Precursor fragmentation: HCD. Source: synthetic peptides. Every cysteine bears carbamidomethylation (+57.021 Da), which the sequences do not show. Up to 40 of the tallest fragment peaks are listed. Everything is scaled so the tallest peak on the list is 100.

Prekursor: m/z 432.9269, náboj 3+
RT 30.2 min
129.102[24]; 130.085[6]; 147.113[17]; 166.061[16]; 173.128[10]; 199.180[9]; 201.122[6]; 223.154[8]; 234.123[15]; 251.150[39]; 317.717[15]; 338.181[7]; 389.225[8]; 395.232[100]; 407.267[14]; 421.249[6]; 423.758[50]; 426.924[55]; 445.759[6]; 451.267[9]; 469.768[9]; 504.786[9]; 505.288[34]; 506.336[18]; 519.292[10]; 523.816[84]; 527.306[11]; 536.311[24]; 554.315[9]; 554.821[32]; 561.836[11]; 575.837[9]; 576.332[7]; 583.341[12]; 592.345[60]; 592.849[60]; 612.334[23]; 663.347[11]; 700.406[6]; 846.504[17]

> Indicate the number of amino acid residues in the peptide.
Residues: 11.

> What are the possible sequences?
IHSLPDKVFIK (99%)

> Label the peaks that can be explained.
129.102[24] [y1-H2O]; 130.085[6] [y1-NH3]; 147.113[17] [y1]; 166.061[16] [?]; 173.128[10] [internal-SL-CO]; 199.180[9] [?]; 201.122[6] [internal-SL]; 223.154[8] [a2]; 234.123[15] [?]; 251.150[39] [b2]; 317.717[15] [y5++]; 338.181[7] [b3]; 389.225[8] [?]; 395.232[100] [y10+++]; 407.267[14] [y3]; 421.249[6] [?]; 423.758[50] [y7++]; 426.924[55] [precursor-H2O+++]; 445.759[6] [b8++]; 451.267[9] [b4]; 469.768[9] [?]; 504.786[9] [?]; 505.288[34] [?]; 506.336[18] [y4]; 519.292[10] [b9++]; 523.816[84] [y9++]; 527.306[11] [?]; 536.311[24] [?]; 554.315[9] [?]; 554.821[32] [?]; 561.836[11] [?]; 575.837[9] [b10++]; 576.332[7] [?]; 583.341[12] [y10-H2O++]; 592.345[60] [y10++]; 592.849[60] [y10++ 13C]; 612.334[23] [?]; 663.347[11] [b6]; 700.406[6] [internal-PDKVFI]; 846.504[17] [y7]